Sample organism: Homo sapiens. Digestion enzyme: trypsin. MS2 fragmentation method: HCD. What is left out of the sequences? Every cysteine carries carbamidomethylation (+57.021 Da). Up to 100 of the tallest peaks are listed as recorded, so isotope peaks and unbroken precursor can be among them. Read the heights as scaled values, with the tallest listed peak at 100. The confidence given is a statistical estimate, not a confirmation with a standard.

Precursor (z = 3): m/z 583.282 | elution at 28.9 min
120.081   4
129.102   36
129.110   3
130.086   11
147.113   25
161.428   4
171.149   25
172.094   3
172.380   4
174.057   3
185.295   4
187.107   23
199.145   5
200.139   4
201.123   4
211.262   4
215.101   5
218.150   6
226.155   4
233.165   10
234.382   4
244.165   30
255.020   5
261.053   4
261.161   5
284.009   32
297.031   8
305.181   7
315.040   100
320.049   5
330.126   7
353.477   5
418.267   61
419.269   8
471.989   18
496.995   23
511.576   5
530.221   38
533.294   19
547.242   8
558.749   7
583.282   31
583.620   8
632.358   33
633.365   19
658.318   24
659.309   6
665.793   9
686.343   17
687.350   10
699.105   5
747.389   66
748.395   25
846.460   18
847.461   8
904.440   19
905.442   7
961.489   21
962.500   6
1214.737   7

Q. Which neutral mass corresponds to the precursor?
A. M = (m/z − 1.00728) × 3 = 1746.824 Da.

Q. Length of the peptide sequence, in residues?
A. The peptide is 15 residues long.

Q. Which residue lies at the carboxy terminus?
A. Lysine (K)

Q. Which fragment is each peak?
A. y1 +K = 147.113, y2 +A = 218.150, y3 +S = 305.181, y4 +L = 418.267, y5 +D = 533.294, y6 +V = 632.358, y7 +D = 747.389, y8 +V = 846.460, y9 +D = 961.489, b4 = 530.221, b5 +K = 658.318, b9(2+) = 558.749, b11(2+) +VD = 665.793, y1-H2O = 129.102, y1-NH3 = 130.086, y2-H2O = 200.139, y2-NH3 = 201.123, parent(3+) = 583.282, DV-CO internal = 187.107, DV internal = 215.101, y4 M+1 = 419.269, parent(3+) M+1 = 583.620, y6 M+1 = 633.365, y7 M+1 = 748.395, y8 M+1 = 847.461, y9 M+1 = 962.500

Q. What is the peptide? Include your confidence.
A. DREEKQ(deam)DVDVDLSAK (confidence 0.99)